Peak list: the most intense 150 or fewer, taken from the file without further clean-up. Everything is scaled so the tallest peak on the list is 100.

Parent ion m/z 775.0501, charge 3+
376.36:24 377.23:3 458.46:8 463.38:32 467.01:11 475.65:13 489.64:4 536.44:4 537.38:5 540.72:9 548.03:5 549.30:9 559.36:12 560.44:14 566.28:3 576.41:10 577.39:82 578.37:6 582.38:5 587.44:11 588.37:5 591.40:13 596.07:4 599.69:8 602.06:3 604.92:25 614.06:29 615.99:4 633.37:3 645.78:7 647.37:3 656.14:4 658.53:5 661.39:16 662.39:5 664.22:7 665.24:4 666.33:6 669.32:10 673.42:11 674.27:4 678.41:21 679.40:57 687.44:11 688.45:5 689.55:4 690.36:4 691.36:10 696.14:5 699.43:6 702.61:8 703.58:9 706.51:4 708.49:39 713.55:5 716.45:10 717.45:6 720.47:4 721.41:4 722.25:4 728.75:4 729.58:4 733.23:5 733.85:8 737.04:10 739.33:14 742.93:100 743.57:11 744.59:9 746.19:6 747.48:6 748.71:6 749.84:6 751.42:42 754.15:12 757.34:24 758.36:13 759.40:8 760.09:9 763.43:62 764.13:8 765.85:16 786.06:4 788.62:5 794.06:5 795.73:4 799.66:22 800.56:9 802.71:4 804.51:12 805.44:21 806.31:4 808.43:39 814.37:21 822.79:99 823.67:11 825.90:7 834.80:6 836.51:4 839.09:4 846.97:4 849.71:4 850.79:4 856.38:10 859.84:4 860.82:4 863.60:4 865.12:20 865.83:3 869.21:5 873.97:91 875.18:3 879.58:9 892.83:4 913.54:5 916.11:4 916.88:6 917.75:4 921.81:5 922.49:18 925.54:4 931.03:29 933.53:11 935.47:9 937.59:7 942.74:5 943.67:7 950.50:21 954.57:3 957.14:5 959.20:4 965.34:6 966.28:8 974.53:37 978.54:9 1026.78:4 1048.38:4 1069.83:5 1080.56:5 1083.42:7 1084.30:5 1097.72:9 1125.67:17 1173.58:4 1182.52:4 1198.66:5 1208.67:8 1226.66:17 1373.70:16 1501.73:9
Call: NLNHSLPSDFTFQNMNSK(tmt)
Certainty: 0.99
Next best: none
Theoretical neutral mass: 2322.1266 Da; Intensity explained: 52%; Bonds covered: 12 of 17; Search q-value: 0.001; Protein's organism: Homo sapiens; Precursor neutral mass: 2322.128 Da
Peak labels: y1 376.36 | y1 iso1 377.23 | y2 463.38 | b5-NH3 or y7²⁺ 549.30 | y3-NH3 560.44 | b5 566.28 | y3 577.39 | y3 iso1 578.37 | b11-H2O²⁺ 604.92 | b11²⁺ 614.06 | b6-H2O or y15³⁺ 661.39 | y9²⁺ 673.42 | b12-H2O²⁺ 678.41 | b6 679.40 | b12²⁺ 687.44 | y4 708.49 | b13²⁺ 751.42 | b14-H2O²⁺ 799.66 | y5-H2O 804.51 | y5-NH3 805.44 | y5-NH3 iso1 806.31 | b14²⁺ 808.43 | y12²⁺ 822.79 | b8 863.60 | b15-H2O²⁺ 865.12 | b15²⁺ 873.97 | y13²⁺ 879.58 | b16²⁺ 931.03 | y6-NH3 933.53 | y6 950.50 | b17²⁺ 974.53 | b9 978.54 | y7-NH3 1080.56 | y7 1097.72 | b10 1125.67 | y8 1198.66 | b11-H2O 1208.67 | b11 1226.66 | b12 1373.70 | b13 1501.73

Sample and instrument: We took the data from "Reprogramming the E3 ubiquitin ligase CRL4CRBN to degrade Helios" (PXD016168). Sample from Homo sapiens. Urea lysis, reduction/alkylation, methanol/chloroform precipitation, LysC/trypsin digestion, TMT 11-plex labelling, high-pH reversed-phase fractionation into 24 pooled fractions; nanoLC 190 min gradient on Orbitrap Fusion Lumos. Sample conditions: run type: fraction series; strain: Jurkat; material: cells; health: T-cell acute lymphoblastic leukemia cell line; time: 4 hours; tmt channels: vehicle (DMSO) x3, ALV1 1 µM, ALV2 1 µM; fraction: 12. Digestion: trypsin. Spectra were acquired by CID fragmentation; the instrument was Orbitrap Fusion Lumos. MS2 resolution: low (0.5 m/z tolerance).